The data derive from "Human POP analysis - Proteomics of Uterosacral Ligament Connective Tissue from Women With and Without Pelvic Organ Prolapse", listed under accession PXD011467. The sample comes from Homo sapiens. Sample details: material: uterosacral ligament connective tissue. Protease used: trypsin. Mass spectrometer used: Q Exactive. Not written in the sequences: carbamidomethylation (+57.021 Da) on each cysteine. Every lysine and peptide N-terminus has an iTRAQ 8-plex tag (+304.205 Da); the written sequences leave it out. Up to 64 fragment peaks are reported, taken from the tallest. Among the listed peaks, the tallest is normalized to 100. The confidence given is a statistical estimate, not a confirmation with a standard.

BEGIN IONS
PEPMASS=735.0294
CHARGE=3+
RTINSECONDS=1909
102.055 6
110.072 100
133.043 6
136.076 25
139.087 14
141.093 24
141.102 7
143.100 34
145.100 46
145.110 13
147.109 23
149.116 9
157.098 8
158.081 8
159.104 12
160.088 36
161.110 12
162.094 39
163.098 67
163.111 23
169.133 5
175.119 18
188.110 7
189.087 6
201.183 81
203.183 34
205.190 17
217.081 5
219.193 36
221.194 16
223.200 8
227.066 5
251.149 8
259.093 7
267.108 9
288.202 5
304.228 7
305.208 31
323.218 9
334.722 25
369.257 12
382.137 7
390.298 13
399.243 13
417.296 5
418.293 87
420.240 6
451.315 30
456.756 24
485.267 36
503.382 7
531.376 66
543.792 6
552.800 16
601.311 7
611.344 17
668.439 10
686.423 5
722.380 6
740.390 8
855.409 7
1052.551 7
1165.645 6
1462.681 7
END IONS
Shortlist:
1. IIHEDGYSEDECK (confidence 99%)
Elemental formula: C80[13C]14H147N23[15N]2O33S
Calculated mass: 2202.0724 Da
Error: -2.7 ppm
Bonds covered: 10 of 12
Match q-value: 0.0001
Source protein: Guanine nucleotide-binding protein G(i) subunit alpha-3 (GNAI3, P08754)
Species: Homo sapiens
Precursor neutral mass: 2202.066 Da
Fragment matches: 102.055 (E immonium), 110.072 (H immonium), 133.043 (C(cam) immonium), 136.076 (Y immonium), 334.722 (b3(2+)), 390.298 (a1), 399.243 (b4(2+)), 418.293 (b1), 451.315 (y1), 456.756 (b5(2+)), 485.267 (b6(2+)), 503.382 (a2), 531.376 (b2), 601.311 (b8-18(2+)), 611.344 (y2), 668.439 (b3), 722.380 (y3-18), 740.390 (y3), 855.409 (y4)